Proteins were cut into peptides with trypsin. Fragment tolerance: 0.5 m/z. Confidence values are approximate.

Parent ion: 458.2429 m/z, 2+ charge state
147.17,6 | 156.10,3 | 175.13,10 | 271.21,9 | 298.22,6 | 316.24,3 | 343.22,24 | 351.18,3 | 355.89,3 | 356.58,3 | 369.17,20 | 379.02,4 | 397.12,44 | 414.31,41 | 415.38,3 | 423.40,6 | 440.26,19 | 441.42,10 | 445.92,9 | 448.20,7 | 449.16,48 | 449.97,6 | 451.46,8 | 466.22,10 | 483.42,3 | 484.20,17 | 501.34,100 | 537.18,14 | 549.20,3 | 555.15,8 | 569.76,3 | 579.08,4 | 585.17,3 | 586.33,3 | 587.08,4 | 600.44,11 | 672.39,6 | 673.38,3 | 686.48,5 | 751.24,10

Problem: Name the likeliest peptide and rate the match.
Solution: EGEVSAPVK
Probability: 99%

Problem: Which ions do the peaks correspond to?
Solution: 147.17 is y1; 298.22 is b3-H2O; 316.24 is b3; 343.22 is y3; 397.12 is b4-H2O; 414.31 is y4; 415.38 is y4 13C; 449.16 is prec-H2O^2; 483.42 is y5-H2O; 484.20 is b5-H2O; 501.34 is y5; 600.44 is y6

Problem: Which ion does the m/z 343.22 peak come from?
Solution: Peak m/z 343.22 -> y3: the last 3 residues (PVK), charge 1+.

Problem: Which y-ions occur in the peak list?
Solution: y1, y3, y4, y5 and y6.

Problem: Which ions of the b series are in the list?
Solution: b3.

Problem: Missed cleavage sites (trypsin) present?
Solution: None.